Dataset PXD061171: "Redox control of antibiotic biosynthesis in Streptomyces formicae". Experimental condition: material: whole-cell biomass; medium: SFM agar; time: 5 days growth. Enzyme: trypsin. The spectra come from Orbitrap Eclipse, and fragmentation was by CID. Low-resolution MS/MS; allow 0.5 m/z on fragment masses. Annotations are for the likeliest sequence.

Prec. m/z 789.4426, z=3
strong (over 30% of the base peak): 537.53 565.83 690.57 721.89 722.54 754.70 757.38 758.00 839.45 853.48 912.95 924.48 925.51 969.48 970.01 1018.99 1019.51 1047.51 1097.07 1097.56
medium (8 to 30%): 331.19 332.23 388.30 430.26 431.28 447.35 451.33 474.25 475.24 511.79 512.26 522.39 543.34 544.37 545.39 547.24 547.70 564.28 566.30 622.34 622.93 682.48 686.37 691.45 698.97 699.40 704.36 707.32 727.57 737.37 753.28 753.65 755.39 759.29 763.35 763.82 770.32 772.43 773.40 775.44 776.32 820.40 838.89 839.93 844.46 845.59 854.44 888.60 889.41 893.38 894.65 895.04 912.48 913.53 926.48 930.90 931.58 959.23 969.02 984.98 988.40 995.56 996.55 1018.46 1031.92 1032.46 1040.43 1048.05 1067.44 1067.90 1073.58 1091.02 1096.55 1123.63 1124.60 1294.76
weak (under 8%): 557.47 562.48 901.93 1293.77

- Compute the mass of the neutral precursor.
  The m/z less the proton mass (1.00728), all multiplied by 3, is 2365.306 Da.

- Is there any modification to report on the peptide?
  Yep: a TMTpro tag on the N-terminus.

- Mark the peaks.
  y3 +GVR at 331.19 | y4 +V at 430.26 | y5 +I at 543.34 | y6 +F at 690.57 | y7 +Y at 853.48 | y8 +A at 924.48 | y9 +A at 995.56 | y10 +Q at 1123.63 | y12 +GL at 1293.77 | b4 at 704.36 | b5 +A at 775.44 | b8 +LNA at 1073.58 | b10(2+) +GL at 622.34 | b12(2+) +QA at 721.89 | b14(2+) +AY at 839.45 | b15(2+) +F at 912.95 | b16(2+) +I at 969.48 | b17(2+) +V at 1018.99 | b18(2+) +G at 1047.51 | b19(2+) +V at 1097.07 | b4-H2O or b11(2+) at 686.37 | b13(2+) or b5-H2O at 757.38 | y4 isotope at 431.28 | y5 isotope at 544.37 | y6 isotope at 691.45 | b5 isotope at 776.32

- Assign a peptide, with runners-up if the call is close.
  [+304.2071]-EQAAALNAGLQAAYFIVGVR
Confidence: 0.99

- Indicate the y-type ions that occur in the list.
  y3, y4, y5, y6, y7, y8, y9, y10 and y12.